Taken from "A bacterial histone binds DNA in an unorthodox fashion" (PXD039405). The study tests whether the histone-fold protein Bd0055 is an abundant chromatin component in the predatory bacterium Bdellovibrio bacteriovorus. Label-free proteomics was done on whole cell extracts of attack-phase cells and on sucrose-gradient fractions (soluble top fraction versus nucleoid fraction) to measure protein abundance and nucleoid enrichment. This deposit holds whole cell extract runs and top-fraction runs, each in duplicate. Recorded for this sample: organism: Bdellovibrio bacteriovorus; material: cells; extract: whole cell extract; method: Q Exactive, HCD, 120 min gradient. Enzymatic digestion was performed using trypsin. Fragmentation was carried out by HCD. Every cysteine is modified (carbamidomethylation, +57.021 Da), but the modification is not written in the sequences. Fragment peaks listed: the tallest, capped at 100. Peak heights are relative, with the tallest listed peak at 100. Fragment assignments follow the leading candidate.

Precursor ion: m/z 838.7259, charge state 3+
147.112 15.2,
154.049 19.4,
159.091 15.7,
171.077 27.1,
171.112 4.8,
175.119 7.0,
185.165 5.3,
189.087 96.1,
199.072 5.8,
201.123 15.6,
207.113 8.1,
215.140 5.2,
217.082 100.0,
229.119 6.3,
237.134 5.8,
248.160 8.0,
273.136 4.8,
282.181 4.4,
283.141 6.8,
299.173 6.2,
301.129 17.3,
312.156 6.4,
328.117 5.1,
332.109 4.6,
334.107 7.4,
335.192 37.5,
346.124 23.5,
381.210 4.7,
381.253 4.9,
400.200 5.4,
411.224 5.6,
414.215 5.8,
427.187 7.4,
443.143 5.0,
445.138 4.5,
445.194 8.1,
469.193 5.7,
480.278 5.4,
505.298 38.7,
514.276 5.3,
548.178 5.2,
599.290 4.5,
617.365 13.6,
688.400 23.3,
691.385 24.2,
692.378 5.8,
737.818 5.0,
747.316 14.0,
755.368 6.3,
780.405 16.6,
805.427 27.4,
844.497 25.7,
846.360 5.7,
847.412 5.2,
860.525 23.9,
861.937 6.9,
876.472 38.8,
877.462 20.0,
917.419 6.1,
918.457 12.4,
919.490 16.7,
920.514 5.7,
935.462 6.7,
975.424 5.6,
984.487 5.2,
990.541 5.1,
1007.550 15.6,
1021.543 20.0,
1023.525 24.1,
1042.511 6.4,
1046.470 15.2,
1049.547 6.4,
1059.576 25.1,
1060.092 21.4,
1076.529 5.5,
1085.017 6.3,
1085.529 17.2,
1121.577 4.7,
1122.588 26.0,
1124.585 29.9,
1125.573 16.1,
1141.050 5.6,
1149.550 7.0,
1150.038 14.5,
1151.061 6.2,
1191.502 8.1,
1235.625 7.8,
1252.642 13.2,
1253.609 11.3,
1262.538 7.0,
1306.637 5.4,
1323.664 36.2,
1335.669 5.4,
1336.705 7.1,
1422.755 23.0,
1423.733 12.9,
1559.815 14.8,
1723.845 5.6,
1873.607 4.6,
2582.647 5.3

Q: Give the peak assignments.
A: 147.112: y(1), 159.091: y(3)-H2O²⁺, 171.112: int VA, 189.087: a(2), 199.072: b(2)-H2O, 201.123: int IS, 217.082: b(2), 237.134: int HV, 248.160: y(2), 273.136: int YH-CO, 299.173: int VAQ, 301.129: int YH, 328.117: b(3)-H2O, 332.109: int ESD, 334.107: int SDM, 335.192: y(3), 346.124: b(3), 400.200: int YHV, 414.215: int LYH, 505.298: y(5), 548.178: b(5), 691.385: y(6), 737.818: b(13)-NH3²⁺, 780.405: y(14)²⁺, 805.427: y(7), 846.360: b(15)-H2O²⁺, 861.937: y(15)²⁺, 876.472: y(8), 1023.525: y(9), 1076.529: y(19)-NH3²⁺, 1085.017: y(19)²⁺, 1124.585: y(10), 1141.050: y(20)-NH3²⁺, 1149.550: y(20)²⁺, 1191.502: b(10), 1235.625: y(11)-NH3, 1252.642: y(11), 1262.538: b(11), 1306.637: y(12)-NH3, 1323.664: y(12), 1422.755: y(13), 1559.815: y(14)

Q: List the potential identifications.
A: SEESDMLYHVAQTFANWGISTK
P(correct): 99%

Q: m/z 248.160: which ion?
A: Identity of m/z 248.160: y(2) - the last 2 residues (TK), charge 1+.

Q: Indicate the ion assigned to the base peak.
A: m/z 217.082 is identified as b(2), representing the first 2 residues (SE), charge 1+.